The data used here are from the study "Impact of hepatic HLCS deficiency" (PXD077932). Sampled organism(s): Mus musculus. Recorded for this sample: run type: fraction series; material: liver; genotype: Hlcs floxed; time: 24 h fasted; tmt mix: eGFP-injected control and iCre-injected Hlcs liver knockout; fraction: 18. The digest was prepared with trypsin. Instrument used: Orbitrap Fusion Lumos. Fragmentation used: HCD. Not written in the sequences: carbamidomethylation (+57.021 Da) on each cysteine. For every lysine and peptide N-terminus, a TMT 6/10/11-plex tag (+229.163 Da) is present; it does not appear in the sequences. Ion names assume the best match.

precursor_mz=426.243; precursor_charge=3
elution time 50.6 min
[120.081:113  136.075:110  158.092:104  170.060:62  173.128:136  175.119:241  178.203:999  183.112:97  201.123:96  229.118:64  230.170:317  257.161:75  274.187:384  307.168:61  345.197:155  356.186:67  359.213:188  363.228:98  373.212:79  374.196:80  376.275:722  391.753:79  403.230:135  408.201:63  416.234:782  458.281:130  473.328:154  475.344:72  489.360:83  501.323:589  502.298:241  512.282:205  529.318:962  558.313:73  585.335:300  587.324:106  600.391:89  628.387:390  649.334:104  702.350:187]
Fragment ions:
mz,ion
175.119,y1 +R
274.187,y2 +V
403.230,y3 +E
502.298,y4 +V
649.334,y5 +M(+15.99)
359.213,b1 +E
416.234,b2 +G
529.318,b3 +L
628.387,b4 +V
158.092,y1-17
257.161,y2-17
585.335,y5-64
501.323,a3
600.391,a4
201.123,internal-VE-28
229.118,internal-VE
230.170,whole tag
Leading candidate: EGLVM(+15.99)VEVR (confidence 99%)
Modifications: oxidation on M5
Theoretical neutral mass: 1275.7060 Da
Explained intensity: 56%
Bond coverage: 8 of 8
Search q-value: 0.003
Protein match: Staphylococcal nuclease domain-containing protein 1 (Snd1, Q78PY7)
Protein positions: 858-866
Taxon: Mus musculus
Measured neutral mass: 1275.707 Da
Order taken from the database: none